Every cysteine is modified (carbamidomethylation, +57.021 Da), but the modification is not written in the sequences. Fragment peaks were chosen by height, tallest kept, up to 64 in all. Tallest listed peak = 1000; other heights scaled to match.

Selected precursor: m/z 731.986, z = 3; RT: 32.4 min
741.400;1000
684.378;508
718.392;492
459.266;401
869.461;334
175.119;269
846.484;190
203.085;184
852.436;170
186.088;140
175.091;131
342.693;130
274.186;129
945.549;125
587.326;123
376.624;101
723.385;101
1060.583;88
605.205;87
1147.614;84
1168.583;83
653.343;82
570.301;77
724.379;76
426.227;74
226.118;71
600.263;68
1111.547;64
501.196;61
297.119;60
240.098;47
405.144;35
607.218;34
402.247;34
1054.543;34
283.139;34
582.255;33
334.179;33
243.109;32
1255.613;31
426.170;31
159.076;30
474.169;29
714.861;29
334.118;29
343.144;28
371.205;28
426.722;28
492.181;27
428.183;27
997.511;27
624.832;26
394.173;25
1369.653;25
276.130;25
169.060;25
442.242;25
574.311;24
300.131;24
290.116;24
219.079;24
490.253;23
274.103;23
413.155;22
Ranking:
1. MAMSADM[Oxidation]AGGSGGGQQGPQGQVR (weak, 60%)
2. MAM[Oxidation]SADMAGGSGGGQQGPQGQVR (very weak, 35%)
Source protein: Uncharacterized protein (DPMN_108715, A0A9D4K9F4); Location: 729-751; Observed mass: 2192.936 Da
Fragment matches, assuming the first: {"SA internal": 159.076, "a2": 175.091, "y1": 175.119, "GQ internal": 186.088, "b2": 203.085, "MS internal": 219.079, "PQ internal": 226.118, "GGQ internal": 243.109, "SAD internal": 274.103, "y2": 274.186, "QGP internal": 283.139, "AMS internal": 290.116, "GGGQ internal": 300.131, "y6-NH3 2+": 334.179, "y6 2+": 342.693, "y7 2+": 371.205, "y3": 402.247, "MSAD internal": 405.144, "y8-NH3 2+": 426.722, "y4-NH3": 442.242, "y4": 459.266, "y5-NH3": 570.301, "y5": 587.326, "b6": 607.218, "y6": 684.378, "y7-NH3": 724.379, "y7": 741.400, "y8-NH3": 852.436, "y8": 869.461, "y9": 997.511, "y10": 1054.543, "y11": 1111.547, "y12": 1168.583, "y13": 1255.613, "y15": 1369.653}

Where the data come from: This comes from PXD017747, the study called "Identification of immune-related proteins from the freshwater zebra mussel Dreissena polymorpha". The sample under study is from Dreissena polymorpha. Digestion of the proteins employed trypsin. Which instrument? Q Exactive HF.